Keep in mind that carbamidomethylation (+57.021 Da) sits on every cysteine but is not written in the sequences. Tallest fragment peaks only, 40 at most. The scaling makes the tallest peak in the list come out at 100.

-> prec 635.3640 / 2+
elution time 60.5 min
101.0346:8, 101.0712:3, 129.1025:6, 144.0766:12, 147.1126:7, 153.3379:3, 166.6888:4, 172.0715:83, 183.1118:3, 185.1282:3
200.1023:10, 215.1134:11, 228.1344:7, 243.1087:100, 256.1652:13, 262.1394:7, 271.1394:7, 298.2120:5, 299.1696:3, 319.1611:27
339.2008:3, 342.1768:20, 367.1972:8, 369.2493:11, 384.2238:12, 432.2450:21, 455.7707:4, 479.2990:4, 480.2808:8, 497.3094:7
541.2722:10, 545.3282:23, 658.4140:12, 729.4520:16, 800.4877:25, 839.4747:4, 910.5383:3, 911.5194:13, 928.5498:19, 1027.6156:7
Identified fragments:
* 147.11 = y(1)+
* 262.14 = y(2)+
* 319.16 = y(3)+
* 432.25 = y(4)+
* 545.33 = y(5)+
* 658.41 = y(6)+
* 729.45 = y(7)+
* 800.49 = y(8)+
* 928.55 = y(9)+
* 1027.62 = y(10)+
* 101.03 = b(1)+
* 172.07 = b(2)+
* 243.11 = b(3)+
* 342.18 = b(4)+
* 541.27 = b(6)+
* 129.10 = y(1)-H2O+
* 910.54 = y(9)-H2O+
* 911.52 = y(9)-NH3+
* 455.77 = y(9)-H2O++
* 144.08 = a(2)+
* 215.11 = a(3)+
* 185.13 = AI internal
* 200.10 = QA internal
* 228.13 = VQ internal
* 256.17 = AAI internal
* 271.14 = QAA internal
* 298.21 = AIL internal
* 299.17 = AVQ internal
* 369.25 = AAIL internal
* 384.22 = QAAI internal
* 101.07 = Q immonium
Best hit: (+43.01)-GAAVQAAILIGDK [very strong]
Chemical formula: C55H96N16O18
Precursor error: +3.6 ppm
Intensity explained: 92%
Cleavages seen: 12 of 12
From protein: Heat shock-related 70 kDa protein 2 (HSPA2, P54652)
Residues: 375-387
Organism: Homo sapiens
Order not fixed by the main ion series: none

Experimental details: Organism: Homo sapiens. The sample: clinical group: histologically normal; time: adult; material: esophagus; extract: basic reversed-phase peptide fractionation; method: basic reversed-phase fractionation, LTQ Orbitrap Velos; fraction: 22. Which fragmentation method? HCD.